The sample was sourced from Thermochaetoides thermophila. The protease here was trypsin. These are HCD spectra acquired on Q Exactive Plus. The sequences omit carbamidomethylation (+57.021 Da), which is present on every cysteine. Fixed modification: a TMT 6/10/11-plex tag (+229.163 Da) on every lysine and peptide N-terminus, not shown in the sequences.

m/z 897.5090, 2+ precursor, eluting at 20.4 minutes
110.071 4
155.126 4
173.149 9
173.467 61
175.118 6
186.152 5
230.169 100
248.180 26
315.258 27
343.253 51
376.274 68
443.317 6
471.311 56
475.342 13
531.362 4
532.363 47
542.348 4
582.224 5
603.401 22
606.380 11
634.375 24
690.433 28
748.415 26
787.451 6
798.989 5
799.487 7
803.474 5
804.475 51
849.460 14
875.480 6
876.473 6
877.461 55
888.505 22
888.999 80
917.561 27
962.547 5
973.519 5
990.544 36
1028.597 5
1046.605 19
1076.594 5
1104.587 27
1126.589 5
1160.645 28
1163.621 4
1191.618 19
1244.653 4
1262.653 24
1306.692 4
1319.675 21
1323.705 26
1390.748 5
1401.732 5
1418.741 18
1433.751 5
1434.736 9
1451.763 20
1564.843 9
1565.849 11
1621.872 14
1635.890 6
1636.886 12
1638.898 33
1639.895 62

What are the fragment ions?
376.274 [y1 +K]; 475.342 [y2 +V]; 532.363 [y3 +G]; 603.401 [y4 +A]; 690.433 [y5 +S]; 804.475 [y6 +N]; 917.561 [y7 +I]; 1046.605 [y8 +E]; 1160.645 [y9 +N]; 1323.705 [y10 +Y]; 1451.763 [y11 +Q]; 343.253 [b1 +L]; 471.311 [b2 +Q]; 634.375 [b3 +Y]; 748.415 [b4 +N]; 877.461 [b5 +E]; 990.544 [b6 +I]; 1104.587 [b7 +N]; 1191.618 [b8 +S]; 1262.653 [b9 +A]; 1319.675 [b10 +G]; 1418.741 [b11 +V]; 787.451 [y6-NH3]; 1028.597 [y8-H2O]; 1306.692 [y10-NH3]; 1433.751 [y11-H2O]; 1434.736 [y11-NH3]; 973.519 [b6-NH3]; 1244.653 [b9-H2O]; 315.258 [a1]; 443.317 [a2]; 606.380 [a3]; 849.460 [a5]; 962.547 [a6]; 1076.594 [a7]; 1163.621 [a8]; 1390.748 [a11]; 888.505 [precursor-H2O^2]; 888.999 [precursor-NH3^2]; 230.169 [whole tag]

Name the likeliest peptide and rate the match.
LQYNEINSAGVK [almost certain]

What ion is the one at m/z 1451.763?
Assignment for m/z 1451.763: y11, i.e. the last 11 residues (QYNEINSAGVK), charge 1+.

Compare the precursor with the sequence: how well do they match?
Computed m/z 897.5117, giving -3.0 ppm error.

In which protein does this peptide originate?
Putative GTPase activating protein (CTHT_0054710, G0SBT4, Chaetomium thermophilum), residues 288 to 299.